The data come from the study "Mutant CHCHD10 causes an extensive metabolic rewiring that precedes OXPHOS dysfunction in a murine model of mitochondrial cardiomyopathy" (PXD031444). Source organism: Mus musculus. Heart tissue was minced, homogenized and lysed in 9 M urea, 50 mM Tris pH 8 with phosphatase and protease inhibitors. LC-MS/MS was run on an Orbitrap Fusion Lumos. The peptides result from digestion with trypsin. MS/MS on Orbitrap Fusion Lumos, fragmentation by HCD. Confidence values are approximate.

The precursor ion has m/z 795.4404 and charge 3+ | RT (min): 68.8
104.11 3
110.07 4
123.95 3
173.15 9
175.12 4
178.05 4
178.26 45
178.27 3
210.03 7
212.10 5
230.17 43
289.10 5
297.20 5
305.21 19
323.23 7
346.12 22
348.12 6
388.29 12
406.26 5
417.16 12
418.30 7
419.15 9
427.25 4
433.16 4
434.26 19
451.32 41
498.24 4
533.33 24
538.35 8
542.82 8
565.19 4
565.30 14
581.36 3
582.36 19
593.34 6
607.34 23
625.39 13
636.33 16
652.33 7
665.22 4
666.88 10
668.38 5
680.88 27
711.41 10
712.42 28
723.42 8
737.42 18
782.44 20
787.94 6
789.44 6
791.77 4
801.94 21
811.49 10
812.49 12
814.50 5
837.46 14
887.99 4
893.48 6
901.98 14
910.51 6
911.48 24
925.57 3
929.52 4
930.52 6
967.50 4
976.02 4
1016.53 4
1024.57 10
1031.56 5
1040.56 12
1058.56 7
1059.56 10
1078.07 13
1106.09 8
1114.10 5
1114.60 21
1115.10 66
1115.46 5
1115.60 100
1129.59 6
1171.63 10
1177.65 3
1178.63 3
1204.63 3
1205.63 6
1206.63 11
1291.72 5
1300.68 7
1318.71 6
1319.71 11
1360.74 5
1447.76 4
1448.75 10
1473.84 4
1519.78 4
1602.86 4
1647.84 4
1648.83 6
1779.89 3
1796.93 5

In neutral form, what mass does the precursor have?
In daltons, 2383.299, from (m/z − 1.00728) × 3.

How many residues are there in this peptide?
Residue count: 12.

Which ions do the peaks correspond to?
451.32 is y1, 680.88 is b6^2, 911.48 is y5, 607.34 is b5^2, 801.94 is b8^2, 782.44 is y4, 434.26 is b1, 582.36 is y2, 305.21 is tag ion, 737.42 is b7^2, 565.30 is b2, 837.46 is b9^2, 901.98 is b10^2, 711.41 is y3, 1171.63 is y7, 1024.57 is y6, 542.82 is b4^2, 1300.68 is y8, 652.33 is b3, 910.51 is y10^2, 789.44 is p-18^3, 893.48 is y5-18, 1360.74 is b6, 406.26 is a1, 1602.86 is b8, 967.50 is b11^2, 1473.84 is b7

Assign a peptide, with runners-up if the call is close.
[+304.2071]-EMSK[+304.2071]EFIEAEMK[+304.2071] 99%

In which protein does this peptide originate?
NAD(P) transhydrogenase, mitochondrial (Nnt, Q61941), residues 291 to 302.